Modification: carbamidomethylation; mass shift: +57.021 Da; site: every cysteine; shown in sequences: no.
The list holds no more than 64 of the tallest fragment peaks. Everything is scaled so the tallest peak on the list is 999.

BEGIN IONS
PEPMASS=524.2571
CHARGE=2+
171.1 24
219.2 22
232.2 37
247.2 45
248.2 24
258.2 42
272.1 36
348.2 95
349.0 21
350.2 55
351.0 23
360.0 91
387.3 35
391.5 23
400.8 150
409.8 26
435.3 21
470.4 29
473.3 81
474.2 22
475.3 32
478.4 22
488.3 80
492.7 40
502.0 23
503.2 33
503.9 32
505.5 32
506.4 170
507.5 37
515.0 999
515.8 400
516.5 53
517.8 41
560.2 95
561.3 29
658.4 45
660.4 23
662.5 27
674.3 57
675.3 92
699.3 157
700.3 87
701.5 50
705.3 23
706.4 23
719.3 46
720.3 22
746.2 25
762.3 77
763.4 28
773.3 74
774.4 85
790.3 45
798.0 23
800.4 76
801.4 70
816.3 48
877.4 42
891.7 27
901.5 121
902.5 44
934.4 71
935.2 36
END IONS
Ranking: {"LGDSDSLQGR": "99%"}
Modified residues: none
Bond coverage: 8 of 9
Neutral mass: 1046.500 Da
Fragment annotation: y2 = 232.2, y3 = 360.0, y4 = 473.3, y5 = 560.2, y6 = 675.3, y7 = 762.3, y8 = 877.4, y9 = 934.4, b2 = 171.1, b5 = 488.3, b8 = 816.3, a3 = 258.2, precursor-H2O^2 = 515.0, y4 isotope = 474.2, y5 isotope = 561.3, y7 isotope = 763.4, y9 isotope = 935.2

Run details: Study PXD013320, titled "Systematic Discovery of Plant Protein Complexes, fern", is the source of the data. The sample material stems from Ceratopteris richardii. Peptides were produced with trypsin as the protease. Mass spectrometer used: Orbitrap Fusion. Expect fragment mass errors of up to 0.5 m/z.